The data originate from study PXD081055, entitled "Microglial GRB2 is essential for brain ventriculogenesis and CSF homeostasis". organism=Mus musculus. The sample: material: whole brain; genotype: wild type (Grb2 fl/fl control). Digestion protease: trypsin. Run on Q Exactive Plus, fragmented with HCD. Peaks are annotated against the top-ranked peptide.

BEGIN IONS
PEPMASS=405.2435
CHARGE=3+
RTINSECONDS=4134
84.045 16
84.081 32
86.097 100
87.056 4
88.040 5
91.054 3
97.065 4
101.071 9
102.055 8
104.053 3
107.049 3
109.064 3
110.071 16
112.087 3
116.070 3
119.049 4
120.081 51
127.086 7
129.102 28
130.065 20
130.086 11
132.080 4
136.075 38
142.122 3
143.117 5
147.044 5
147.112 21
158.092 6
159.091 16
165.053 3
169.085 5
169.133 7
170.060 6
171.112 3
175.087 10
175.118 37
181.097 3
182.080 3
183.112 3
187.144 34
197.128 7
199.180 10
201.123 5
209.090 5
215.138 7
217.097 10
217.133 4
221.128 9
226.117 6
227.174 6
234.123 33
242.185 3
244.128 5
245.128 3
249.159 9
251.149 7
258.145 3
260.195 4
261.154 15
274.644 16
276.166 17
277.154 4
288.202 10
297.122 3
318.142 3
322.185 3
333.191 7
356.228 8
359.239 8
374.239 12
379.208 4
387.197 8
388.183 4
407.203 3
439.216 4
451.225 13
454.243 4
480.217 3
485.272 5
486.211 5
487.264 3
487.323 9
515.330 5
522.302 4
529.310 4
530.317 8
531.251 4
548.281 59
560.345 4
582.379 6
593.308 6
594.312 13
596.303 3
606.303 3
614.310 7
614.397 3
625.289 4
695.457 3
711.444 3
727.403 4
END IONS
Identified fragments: 147.112 is y1 +K, 261.154 is y2 +N, 374.239 is y3 +L, 487.323 is y4 +L, 242.185 is b2 +KL, 485.272 is b4 +QD, 614.310 is b5 +E, 727.403 is b6 +L, 129.102 is y1-H2O, 130.086 is y1-NH3, 244.128 is y2-NH3, 711.444 is y6-H2O, 356.228 is y6-H2O++, 596.303 is b5-H2O, 84.045 is imm(E-H2O), 84.081 is imm(K-NH3), 86.097 is imm(L/I), 87.056 is imm(N), 88.040 is imm(D), 101.071 is imm(Q), 102.055 is imm(E)
Suggested sequence: KLQDELLLNK, 99%
Modifications: none | Precursor error: +0.7 ppm | Intensity explained: 31% | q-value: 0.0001 | Protein: Liprin-alpha-3 (Ppfia3, P60469) | Protein positions: 471-480 | Species: Mus musculus | Precursor neutral mass: 1212.709 Da